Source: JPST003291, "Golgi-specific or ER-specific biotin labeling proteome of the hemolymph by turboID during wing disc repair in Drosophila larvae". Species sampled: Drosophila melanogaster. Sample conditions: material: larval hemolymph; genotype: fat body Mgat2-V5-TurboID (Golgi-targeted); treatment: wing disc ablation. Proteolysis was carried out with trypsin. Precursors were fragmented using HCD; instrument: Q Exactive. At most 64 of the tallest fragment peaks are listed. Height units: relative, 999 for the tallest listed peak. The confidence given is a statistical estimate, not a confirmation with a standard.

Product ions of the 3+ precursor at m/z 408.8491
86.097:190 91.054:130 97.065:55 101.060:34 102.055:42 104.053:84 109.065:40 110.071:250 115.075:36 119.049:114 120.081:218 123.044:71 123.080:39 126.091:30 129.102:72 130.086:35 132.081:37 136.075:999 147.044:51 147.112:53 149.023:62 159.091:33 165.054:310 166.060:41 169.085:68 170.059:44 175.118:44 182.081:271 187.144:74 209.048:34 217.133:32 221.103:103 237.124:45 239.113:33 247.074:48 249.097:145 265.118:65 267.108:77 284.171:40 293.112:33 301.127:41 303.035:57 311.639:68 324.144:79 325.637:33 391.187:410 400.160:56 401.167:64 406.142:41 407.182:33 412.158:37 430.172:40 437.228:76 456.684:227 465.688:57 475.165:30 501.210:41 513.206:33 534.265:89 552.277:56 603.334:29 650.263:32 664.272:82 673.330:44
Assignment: EHYTHFDLY, probability 95%
Molecular formula: C58H73N13O17 | Calculated monoisotopic mass: 1223.5247 Da | Explained intensity: 49% | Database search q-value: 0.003 | Protein: Larval serum protein 1 alpha chain (Lsp1alpha, P11995) | Cleavage: one end was not made by the enzyme | Order not shown by the fragments: E1-H2, T4-D7
Fragment matches:
86.097 190 imm. L/I
91.054 130 unassigned
97.065 55 unassigned
101.060 34 unassigned
102.055 42 a1
104.053 84 unassigned
109.065 40 unassigned
110.071 250 imm. H
115.075 36 unassigned
119.049 114 unassigned
120.081 218 imm. F
123.044 71 unassigned
123.080 39 unassigned
126.091 30 unassigned
129.102 72 unassigned
130.086 35 unassigned
132.081 37 unassigned
136.075 999 imm. Y
147.044 51 unassigned
147.112 53 unassigned
149.023 62 unassigned
159.091 33 unassigned
165.054 310 unassigned
166.060 41 unassigned
169.085 68 unassigned
170.059 44 unassigned
175.118 44 unassigned
182.081 271 y1
187.144 74 unassigned
209.048 34 unassigned
217.133 32 unassigned
221.103 103 unassigned
237.124 45 YT-CO internal
239.113 33 a2
247.074 48 unassigned
249.097 145 b2-H2O
265.118 65 YT internal
267.108 77 b2
284.171 40 unassigned
293.112 33 unassigned
301.127 41 HY internal
303.035 57 unassigned
311.639 68 unassigned
324.144 79 unassigned
325.637 33 b5-H2O^2
391.187 410 unassigned
400.160 56 HFD internal
401.167 64 unassigned
406.142 41 unassigned
407.182 33 unassigned
412.158 37 b3-H2O
430.172 40 b3
437.228 76 unassigned
456.684 227 b7-H2O^2
465.688 57 b7^2
475.165 30 unassigned
501.210 41 THFD internal
513.206 33 b4-H2O
534.265 89 unassigned
552.277 56 unassigned
603.334 29 unassigned
650.263 32 b5-H2O
664.272 82 unassigned
673.330 44 unassigned